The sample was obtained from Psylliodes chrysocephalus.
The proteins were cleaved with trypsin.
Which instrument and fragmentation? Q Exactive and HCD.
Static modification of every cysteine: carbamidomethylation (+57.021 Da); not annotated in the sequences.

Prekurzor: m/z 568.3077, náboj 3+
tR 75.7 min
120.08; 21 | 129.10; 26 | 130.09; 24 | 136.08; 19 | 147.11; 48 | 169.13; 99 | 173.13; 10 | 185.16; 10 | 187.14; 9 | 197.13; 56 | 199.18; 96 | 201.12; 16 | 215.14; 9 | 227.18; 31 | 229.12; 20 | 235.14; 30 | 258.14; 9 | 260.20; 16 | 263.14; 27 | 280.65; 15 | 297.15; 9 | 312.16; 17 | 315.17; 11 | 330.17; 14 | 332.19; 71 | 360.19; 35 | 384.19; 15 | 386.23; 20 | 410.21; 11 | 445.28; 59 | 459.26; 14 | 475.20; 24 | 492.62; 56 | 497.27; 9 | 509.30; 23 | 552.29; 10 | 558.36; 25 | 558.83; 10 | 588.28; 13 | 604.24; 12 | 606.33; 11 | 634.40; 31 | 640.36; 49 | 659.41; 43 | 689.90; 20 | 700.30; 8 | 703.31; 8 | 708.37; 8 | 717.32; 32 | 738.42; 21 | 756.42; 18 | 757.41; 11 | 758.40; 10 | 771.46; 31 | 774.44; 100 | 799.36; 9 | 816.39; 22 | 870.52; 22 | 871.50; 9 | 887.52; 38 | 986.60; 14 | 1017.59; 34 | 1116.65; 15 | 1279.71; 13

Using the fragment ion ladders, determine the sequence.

Precursor (3+) at m/z 568.3077: neutral mass 1701.901 Da.

From the C-terminus, the y series, with water plus one proton (19.018) as its origin:
y1 147.11: +128.09 = K
y3 332.19: +185.08 = a gap that could be A + N, or G + Q
y4 445.28: +113.09 = L/I
y5 558.36: +113.08 = L/I
y6 659.41: +101.05 = T
y7 774.44: +115.03 = D
y8 887.52: +113.08 = L/I
y9 986.60: +99.08 = V
Whole peptide (MH+) minus the last y ion: 716.31 = an unresolved gap

b series (read from the N-terminus; start 1.007, a proton):
b2 201.12: +200.11 = a gap that could be L/I + S, or T + V
b3 315.17: +114.05 = N
b4 475.20: +160.03 = C(+57.02)
b5 588.28: +113.08 = L/I
b6 717.32: +129.04 = E
b7 816.39: +99.07 = V

Combined: [200.11 Da]NCLEVLDTLL[185.08 Da]K. These steps give only the mass of each gap. L = Leu or Ile.

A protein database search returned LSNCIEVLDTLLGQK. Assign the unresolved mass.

LS accounts for the 200.11 gap (calc. 200.116).
GQ accounts for the 185.08 gap (calc. 185.080).
The peptide's calculated mass is 1701.897 Da.

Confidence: 0.99
Fragment assignments:
* 147.11 = y1
* 332.19 = y3
* 445.28 = y4
* 558.36 = y5
* 659.41 = y6
* 774.44 = y7
* 887.52 = y8
* 986.60 = y9
* 201.12 = b2
* 315.17 = b3
* 475.20 = b4
* 588.28 = b5
* 717.32 = b6
* 816.39 = b7
* 129.10 = y1-H2O
* 130.09 = y1-NH3
* 258.14 = y2-NH3
* 756.42 = y7-H2O
* 757.41 = y7-NH3
* 297.15 = b3-H2O
* 700.30 = b6-NH3
* 799.36 = b7-NH3
* 173.13 = a2
* 312.16 = int(LDT-H2O)
* 330.17 = int(LDT)